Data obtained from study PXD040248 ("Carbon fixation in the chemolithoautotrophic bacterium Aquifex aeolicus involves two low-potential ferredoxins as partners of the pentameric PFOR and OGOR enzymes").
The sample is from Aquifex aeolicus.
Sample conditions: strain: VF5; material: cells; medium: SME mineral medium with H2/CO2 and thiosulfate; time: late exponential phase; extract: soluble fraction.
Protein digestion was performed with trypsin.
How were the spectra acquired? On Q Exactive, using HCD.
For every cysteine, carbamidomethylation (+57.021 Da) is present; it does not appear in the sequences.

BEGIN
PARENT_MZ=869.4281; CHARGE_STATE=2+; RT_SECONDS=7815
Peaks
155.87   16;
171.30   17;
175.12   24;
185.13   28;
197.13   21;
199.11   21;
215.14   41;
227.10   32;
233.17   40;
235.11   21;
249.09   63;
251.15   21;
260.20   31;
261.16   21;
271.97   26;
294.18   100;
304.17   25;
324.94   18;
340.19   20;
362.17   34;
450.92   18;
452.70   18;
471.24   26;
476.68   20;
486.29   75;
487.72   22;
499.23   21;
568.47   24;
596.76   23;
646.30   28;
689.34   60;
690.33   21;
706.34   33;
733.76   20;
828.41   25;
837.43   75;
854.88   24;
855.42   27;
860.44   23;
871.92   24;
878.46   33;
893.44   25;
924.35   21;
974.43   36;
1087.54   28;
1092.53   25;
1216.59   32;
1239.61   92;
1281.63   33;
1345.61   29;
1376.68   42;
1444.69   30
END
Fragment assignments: [(294.18, "y2 +FK"), (878.46, "y7"), (1239.61, "y10 +FVD"), (1376.68, "y11 +H"), (249.09, "b2 +M[+15.9949]T"), (362.17, "b3 +L"), (499.23, "b4 +H"), (646.30, "b5 +F"), (974.43, "b8 +VDN"), (487.72, "b8++"), (1087.54, "b9 +L"), (1216.59, "b10 +E"), (1345.61, "b11 +E"), (1444.69, "b12 +V"), (471.24, "a4"), (837.43, "precursor-CH4SO++"), (860.44, "precursor-H2O++")]
Best candidate: M[+15.9949]TLHFVDNLEEVFK [99%]
Modifications: oxidation on M1
Precursor error: -1.6 ppm
Backbone bonds with an ion: 10 of 13
Taxon: Aquifex aeolicus
Precursor neutral mass: 1736.842 Da
Residues the ladder does not order: M1-T2, V6-D7, F13-K14